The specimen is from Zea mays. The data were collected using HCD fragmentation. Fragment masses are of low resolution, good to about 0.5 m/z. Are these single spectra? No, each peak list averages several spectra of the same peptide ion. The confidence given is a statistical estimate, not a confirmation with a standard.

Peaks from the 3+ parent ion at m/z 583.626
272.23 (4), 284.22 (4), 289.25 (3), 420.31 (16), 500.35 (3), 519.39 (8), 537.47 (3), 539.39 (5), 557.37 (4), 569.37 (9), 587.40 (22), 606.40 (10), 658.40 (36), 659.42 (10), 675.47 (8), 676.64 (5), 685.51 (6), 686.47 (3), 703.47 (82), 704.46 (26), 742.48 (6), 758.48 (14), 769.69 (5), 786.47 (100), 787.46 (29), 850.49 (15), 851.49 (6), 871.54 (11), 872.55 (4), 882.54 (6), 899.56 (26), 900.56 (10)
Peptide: DRVDTAQIM[Oxidation]PSVSWK (prob. 0.99)
PTMs: oxidation on M9; Formula: C75H121N21O25S; Theoretical neutral mass: 1747.8563 Da; Backbone bonds with an ion: 9 of 14; Order not fixed by the main ion series: D1-R2, V3-T5, S13-K15
Fragment matches: 272.23 b2, 420.31 y3, 519.39 y4, 537.47 y9-H2O++, 569.37 b5-H2O, 587.40 b5, 606.40 y5, 658.40 b6, 659.42 b6 M+1, 685.51 y6-H2O, 703.47 y6, 704.46 y6 M+1, 758.48 a7, 786.47 b7, 787.46 b7 M+1, 850.49 y7, 851.49 y7 M+1, 871.54 a8, 882.54 b8-NH3, 899.56 b8, 900.56 b8 M+1